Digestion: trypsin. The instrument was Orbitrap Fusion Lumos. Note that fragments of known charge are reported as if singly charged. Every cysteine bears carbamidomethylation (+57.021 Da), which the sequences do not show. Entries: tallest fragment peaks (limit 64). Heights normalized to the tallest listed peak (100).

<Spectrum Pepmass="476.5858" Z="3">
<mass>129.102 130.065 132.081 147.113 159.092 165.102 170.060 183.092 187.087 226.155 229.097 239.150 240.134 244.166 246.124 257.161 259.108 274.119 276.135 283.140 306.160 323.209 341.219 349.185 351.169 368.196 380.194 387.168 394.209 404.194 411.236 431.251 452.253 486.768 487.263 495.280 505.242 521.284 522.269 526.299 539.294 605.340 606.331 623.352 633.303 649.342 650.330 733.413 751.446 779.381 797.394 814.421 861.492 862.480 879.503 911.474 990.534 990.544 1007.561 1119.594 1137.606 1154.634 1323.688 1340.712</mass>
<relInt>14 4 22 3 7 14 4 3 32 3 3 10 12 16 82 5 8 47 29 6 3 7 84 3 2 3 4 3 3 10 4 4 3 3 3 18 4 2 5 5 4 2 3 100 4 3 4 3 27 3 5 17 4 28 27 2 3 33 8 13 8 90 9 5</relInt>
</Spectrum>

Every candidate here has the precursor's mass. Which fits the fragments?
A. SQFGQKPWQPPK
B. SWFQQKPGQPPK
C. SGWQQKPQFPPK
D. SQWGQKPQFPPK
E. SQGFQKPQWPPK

Option B. Count the b and y ions that match: 4 for A, 11 for B, 4 for C, 4 for D and 4 for E.

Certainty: secure, 99%
Assignments:
  623.352 y6
  1154.634 y10
  341.219 y3
  246.124 a2
  274.119 b2
  276.135 internal FQ
  862.480 y8-NH3
  751.446 y7
  879.503 y8
  244.166 y2
  129.102 y1-H2O
  404.194 internal FQQ
  1323.688 y11-NH3
  1007.561 y9
  1137.606 y10-NH3
  159.092 imm W
  323.209 y3-H2O
  283.140 internal PGQ
  526.299 y5
  1340.712 y11
  257.161 internal QK
  380.194 internal PGQP
  411.236 internal QKPG
  147.113 y1
  606.331 y6-NH3
  226.155 y2-H2O
  452.253 y4-NH3
  990.534 y9-NH3